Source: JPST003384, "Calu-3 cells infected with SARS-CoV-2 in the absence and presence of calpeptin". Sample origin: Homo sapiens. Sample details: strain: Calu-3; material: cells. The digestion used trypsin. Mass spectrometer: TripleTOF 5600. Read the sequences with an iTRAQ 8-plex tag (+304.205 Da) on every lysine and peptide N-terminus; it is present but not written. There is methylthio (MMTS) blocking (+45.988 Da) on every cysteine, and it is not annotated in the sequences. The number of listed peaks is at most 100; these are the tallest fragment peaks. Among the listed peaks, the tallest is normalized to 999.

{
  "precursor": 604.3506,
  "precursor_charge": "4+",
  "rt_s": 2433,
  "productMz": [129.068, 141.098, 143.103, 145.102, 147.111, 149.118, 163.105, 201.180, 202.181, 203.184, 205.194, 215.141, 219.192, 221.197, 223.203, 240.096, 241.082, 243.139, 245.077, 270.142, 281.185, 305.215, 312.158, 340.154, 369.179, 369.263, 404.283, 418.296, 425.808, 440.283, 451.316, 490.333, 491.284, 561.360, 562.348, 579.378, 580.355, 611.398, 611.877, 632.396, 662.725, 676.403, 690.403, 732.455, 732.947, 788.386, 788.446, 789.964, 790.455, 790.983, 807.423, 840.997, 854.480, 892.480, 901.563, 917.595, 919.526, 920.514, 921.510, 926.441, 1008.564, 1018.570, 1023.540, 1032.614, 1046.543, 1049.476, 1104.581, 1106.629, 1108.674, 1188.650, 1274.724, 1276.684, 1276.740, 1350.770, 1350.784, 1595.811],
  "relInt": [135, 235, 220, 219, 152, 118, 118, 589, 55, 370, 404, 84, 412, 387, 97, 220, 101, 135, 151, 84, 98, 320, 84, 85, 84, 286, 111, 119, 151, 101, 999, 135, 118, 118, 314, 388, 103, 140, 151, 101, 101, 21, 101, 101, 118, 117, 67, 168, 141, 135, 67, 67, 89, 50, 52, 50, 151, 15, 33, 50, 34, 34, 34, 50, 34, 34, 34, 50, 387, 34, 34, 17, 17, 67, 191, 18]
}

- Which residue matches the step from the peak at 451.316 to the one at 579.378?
  Peak-to-peak difference 128.062; matches glutamine (Q), residue mass 128.059.

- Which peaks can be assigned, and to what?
  y1 = 451.316; y2 = 579.378; b1²⁺ = 369.263; b2²⁺ = 425.808; b3²⁺ = 490.333; b4 = 1108.674; b5²⁺ = 611.398; b6 = 1350.784; b7²⁺ = 732.455; b8²⁺ = 789.964; b9²⁺ = 854.480; y2-NH3 = 562.348; y3-NH3 = 690.403; intact tag = 305.215

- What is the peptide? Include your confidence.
  KLEELELDEQQK (prob. 99%)